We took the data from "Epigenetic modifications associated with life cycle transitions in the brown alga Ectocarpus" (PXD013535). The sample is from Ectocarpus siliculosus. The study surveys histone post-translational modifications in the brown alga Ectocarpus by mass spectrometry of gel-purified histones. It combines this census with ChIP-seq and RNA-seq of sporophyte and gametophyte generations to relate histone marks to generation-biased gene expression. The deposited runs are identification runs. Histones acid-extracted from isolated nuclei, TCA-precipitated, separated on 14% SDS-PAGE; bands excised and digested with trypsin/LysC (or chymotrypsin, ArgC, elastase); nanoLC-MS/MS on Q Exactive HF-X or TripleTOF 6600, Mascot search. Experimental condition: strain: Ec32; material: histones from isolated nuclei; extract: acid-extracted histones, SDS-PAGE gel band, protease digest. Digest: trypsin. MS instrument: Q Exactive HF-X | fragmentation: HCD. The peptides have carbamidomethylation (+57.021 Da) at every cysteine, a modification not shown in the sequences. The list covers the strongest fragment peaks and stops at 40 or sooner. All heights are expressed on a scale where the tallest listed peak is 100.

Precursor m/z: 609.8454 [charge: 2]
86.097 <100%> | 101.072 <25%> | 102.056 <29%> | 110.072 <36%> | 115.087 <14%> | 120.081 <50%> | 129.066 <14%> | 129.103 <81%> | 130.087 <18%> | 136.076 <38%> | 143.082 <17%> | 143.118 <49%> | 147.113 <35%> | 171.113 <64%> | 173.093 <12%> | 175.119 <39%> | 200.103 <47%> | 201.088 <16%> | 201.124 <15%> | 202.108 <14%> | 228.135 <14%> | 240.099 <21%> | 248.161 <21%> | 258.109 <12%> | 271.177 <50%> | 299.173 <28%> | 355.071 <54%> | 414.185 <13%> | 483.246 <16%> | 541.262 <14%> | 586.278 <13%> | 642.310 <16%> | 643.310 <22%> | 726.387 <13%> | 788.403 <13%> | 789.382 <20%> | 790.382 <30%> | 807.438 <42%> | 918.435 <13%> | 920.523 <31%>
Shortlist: {"AAGVLGAGTFVQK": 0.90}
Modifications: none
Molecular formula: C55H91N15O16
Precursor error: -0.5 ppm
Share of listed intensity explained: 47%
Bonds covered: 5 of 12
Protein's organism: Ectocarpus siliculosus
Residues whose order the peaks leave open: G6-Q12
Matched peaks:
  147.11 y(1)
  807.44 y(8)
  920.52 y(9)
  143.08 b(2)
  200.10 b(3)
  299.17 b(4)
  129.10 y(1)-18
  130.09 y(1)-17
  115.09 a(2)
  271.18 a(4)
  228.14 internal-AGV
  86.10 immonium L/I
  101.07 immonium Q
  120.08 immonium F